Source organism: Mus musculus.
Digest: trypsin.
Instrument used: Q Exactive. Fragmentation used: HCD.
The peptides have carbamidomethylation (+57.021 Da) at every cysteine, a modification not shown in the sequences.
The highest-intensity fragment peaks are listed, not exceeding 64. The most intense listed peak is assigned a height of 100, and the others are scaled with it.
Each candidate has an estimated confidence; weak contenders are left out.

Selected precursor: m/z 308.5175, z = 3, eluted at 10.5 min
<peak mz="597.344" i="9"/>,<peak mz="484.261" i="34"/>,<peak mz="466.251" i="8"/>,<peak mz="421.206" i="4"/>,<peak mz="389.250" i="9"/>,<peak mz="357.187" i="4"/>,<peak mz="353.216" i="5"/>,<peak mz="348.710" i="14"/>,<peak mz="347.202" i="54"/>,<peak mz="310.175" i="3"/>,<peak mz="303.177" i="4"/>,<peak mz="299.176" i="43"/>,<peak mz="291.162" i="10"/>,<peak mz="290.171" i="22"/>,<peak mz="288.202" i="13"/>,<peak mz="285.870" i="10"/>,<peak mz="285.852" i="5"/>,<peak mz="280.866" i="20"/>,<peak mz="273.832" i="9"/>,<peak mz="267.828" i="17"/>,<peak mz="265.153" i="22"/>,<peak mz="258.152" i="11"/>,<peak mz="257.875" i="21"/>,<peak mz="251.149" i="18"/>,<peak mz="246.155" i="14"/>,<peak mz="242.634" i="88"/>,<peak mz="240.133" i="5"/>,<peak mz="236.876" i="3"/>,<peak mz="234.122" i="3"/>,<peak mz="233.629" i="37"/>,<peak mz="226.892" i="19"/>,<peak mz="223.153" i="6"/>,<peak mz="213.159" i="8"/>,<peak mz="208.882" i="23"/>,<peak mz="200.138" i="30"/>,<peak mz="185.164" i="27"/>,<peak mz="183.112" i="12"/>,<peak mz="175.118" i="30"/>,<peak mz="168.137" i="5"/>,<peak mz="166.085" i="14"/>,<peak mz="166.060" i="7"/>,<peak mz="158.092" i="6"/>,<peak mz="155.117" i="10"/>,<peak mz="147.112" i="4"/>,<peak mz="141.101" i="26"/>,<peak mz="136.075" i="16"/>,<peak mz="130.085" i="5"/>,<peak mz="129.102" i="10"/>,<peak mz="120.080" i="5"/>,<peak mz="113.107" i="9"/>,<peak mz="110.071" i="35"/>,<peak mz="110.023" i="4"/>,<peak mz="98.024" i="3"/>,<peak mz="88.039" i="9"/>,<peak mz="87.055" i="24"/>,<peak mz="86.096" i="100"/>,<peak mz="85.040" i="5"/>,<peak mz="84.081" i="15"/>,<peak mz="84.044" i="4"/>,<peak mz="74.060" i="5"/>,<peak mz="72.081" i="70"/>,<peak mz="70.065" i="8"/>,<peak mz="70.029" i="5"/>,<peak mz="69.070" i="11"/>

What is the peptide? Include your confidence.
NLVLHTAR - secure

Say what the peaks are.
imm V at 72.081, imm T at 74.060, imm L/I at 86.096, a1 at 87.055, imm H at 110.071, y1-NH3 at 158.092, y1 at 175.118, int(LV-CO) at 185.164, a2 at 200.138, int(LV) at 213.159, int(LH-CO) at 223.153, y4-H2O++ at 233.629, y4-NH3++ at 234.122, y4++ at 242.634, y2 at 246.155, int(LH) at 251.149, y5-H2O++ at 290.171, y5++ at 299.176, b3-NH3 at 310.175, y3 at 347.202, y6++ at 348.710, y4-H2O at 466.251, y4 at 484.261, y5 at 597.344